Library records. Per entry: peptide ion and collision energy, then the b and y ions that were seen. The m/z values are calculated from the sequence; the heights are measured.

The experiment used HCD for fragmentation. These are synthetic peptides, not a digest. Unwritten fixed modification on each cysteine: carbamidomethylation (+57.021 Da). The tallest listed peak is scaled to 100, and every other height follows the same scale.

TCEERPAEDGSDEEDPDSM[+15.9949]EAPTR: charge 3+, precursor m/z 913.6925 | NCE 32
175.119	10	y1
262.086	24	b2
276.167	4	y2
373.219	78	y3
391.128	7	b3
404.187	1	y7^2
444.257	38	y4
487.206	1	b8^2
510.227	100	y9^2
520.171	4	b4
544.719	5	b9^2
567.740	9	y10^2
573.299	24	y5
616.746	4	b11^2
674.260	18	b12^2
676.272	40	b5
720.334	11	y6
738.781	10	b13^2
773.325	2	b6
803.302	3	b14^2
807.367	36	y7
844.362	13	b7
860.816	4	b15^2
922.393	22	y8
973.404	23	b8
1010.371	2	b18^2
1019.446	97	y9
1032.403	1	y19^2
1088.431	26	b9
1134.473	28	y10
1145.453	11	b10
1174.975	2	y21^2
1232.485	15	b11
1239.496	4	y22^2
1263.516	11	y11
1347.512	21	b12
1392.558	3	y12
1476.554	9	b13
1507.585	2	y13
1605.597	7	b14
1720.624	24	b15
1932.704	1	b17

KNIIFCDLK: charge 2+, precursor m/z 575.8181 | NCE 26
147.113	23	y1
243.145	11	b2
260.197	81	y2
356.229	22	b3
375.224	6	y3
446.223	1	b7^2
469.313	17	b4
535.254	16	y4
616.382	7	b5
682.323	54	y5
776.412	3	b6
795.407	61	y6
891.439	72	b7
908.491	54	y7
1004.523	15	b8
1022.534	100	y8

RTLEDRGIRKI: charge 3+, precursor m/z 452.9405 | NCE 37
132.102	11	y1
258.156	17	b2
260.197	14	y2
371.240	42	b3
371.756	81	y6^2
386.209	19	b6^2
414.720	14	b7^2
416.298	8	y3
429.269	94	y7^2
471.262	25	b8^2
493.791	17	y8^2
500.283	100	b4
529.382	8	y4
549.312	28	b9^2
550.333	33	y9^2
586.404	58	y5
600.857	56	y10^2
615.310	86	b5

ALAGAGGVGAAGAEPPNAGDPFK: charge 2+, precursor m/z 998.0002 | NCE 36
147.113	5	y1
185.128	11	b2
256.166	1	b3
294.181	6	y2
313.187	7	b4
384.224	3	b5
391.234	34	y3
498.267	5	b7
506.261	4	y4
563.282	7	y5
597.336	5	b8
634.320	9	y6
654.357	1	b9
748.362	5	y7
845.415	17	y8
942.468	100	y9
1071.510	7	y10
1142.548	4	y11
1199.569	12	y12
1270.606	9	y13
1398.665	12	y15

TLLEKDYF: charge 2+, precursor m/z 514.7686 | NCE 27
166.086	25	y1
215.139	48	b2
328.223	3	b3
329.150	2	y2
407.703	5	y6^2
457.266	1	b4
464.245	2	y7^2
572.271	15	y4
700.388	6	b6
701.314	24	y5
814.398	100	y6
863.451	8	b7
927.482	4	y7

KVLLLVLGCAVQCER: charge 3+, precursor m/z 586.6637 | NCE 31
175.119	18	y1
296.629	6	y4^2
304.162	8	y2
333.749	3	b6^2
341.255	7	b3
346.163	9	y5^2
381.682	2	y6^2
390.291	3	b7^2
454.339	10	b4
461.697	12	y7^2
464.192	37	y3
490.208	3	y8^2
546.750	5	y9^2
567.423	37	b5
592.251	100	y4
666.491	79	b6
691.319	65	y5
709.368	9	y12^2
762.356	52	y6
779.575	17	b7
836.597	12	b8
922.387	23	y7
979.408	51	y8
996.627	7	b9
1067.665	19	b10
1092.492	10	y9
1166.733	3	b11

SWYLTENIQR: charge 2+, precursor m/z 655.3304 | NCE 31
175.119	9	y1
274.119	100	b2
303.178	7	y2
416.262	4	y3
437.182	23	b3
530.305	16	y4
550.266	2	b4
659.347	22	y5
760.395	79	y6
873.479	64	y7
1036.542	82	y8

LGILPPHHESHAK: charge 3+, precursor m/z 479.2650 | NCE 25
147.113	3	y1
171.113	6	b2
218.150	1	y2
284.197	14	b3
354.675	2	y6^2
397.281	2	b4
423.204	5	y7^2
442.241	2	y4
471.731	6	y8^2
520.257	100	y9^2
576.799	37	y10^2
633.341	9	y11^2
661.852	50	y12^2
708.342	2	y6
845.401	2	y7
942.454	6	y8
1039.507	6	y9

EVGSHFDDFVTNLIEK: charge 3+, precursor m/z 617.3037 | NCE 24
147.113	9	y1
229.118	5	b2
276.155	7	y2
286.140	3	b3
359.211	9	y6^2
389.239	5	y3
408.745	6	y7^2
482.279	2	y8^2
502.324	6	y4
517.714	3	b9^2
616.366	18	y5
617.772	3	b11^2
657.299	2	b6
717.414	100	y6
731.336	1	b13^2
739.370	2	y12^2
772.326	1	b7
782.886	1	y13^2
811.396	30	y14^2
816.483	26	y7
860.931	2	y15^2
887.353	5	b8
963.551	2	y8
1034.421	17	b9
1133.490	3	b10

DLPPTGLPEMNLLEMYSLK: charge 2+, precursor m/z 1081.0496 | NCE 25
229.118	1	b2
326.171	2	b3
581.293	1	b6
694.377	10	b7
966.994	100	y17^2
1467.722	4	y12

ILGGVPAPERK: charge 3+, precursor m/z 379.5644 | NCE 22
227.175	16	b2
265.158	9	y4^2
303.214	2	y2
349.203	100	y6^2
398.737	4	y7^2
427.248	2	y8^2
440.287	8	b5
455.759	82	y9^2
512.301	36	y10^2
529.309	29	y4
600.346	6	y5
697.399	63	y6

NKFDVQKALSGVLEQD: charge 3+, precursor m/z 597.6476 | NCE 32
134.045	69	y1
262.103	69	y2
390.214	13	b3
391.146	7	y3
466.253	11	b8^2
505.241	23	b4
522.795	14	b9^2
566.311	13	b10^2
594.822	36	b11^2
604.309	42	b5
644.356	100	b12^2
700.898	39	b13^2
732.367	45	b6
765.420	18	b14^2
860.462	16	b7
931.500	17	b8
1044.584	18	b9
1131.616	7	b10
1188.637	8	b11
1287.706	10	b12

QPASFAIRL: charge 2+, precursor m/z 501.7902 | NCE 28
132.102	7	y1
226.119	1	b2
288.203	26	y2
297.156	1	b3
310.200	7	y5^2
353.716	4	y6^2
389.235	2	y7^2
401.287	29	y3
436.243	37	b8^2
437.761	8	y8^2
472.324	100	y4
619.393	67	y5
706.425	39	y6
777.462	62	y7
874.515	4	y8